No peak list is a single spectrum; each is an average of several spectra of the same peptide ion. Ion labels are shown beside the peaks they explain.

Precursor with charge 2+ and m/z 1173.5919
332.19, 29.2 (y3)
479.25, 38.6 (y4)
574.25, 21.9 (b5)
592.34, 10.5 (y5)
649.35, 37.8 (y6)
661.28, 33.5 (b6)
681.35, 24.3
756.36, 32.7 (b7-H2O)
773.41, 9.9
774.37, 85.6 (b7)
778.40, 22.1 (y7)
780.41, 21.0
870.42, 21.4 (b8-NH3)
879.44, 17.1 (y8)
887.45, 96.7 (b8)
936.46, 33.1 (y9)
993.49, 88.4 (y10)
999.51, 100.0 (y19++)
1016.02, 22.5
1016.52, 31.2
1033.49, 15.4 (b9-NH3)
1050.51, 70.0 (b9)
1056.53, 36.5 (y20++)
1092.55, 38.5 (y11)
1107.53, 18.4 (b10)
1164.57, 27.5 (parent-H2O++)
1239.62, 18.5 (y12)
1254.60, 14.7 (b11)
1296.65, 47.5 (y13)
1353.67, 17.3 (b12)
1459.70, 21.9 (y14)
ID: AYNPQSLLYGFVGGTEGLFANK
Reliability: 0.99
Mods: none | Bond coverage: 17 of 21 | Order not fixed by the main ion series: A1-Y2, P4-Q5, A20-K22

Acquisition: The sample material stems from Zea mays. Fragmentation was done with CID.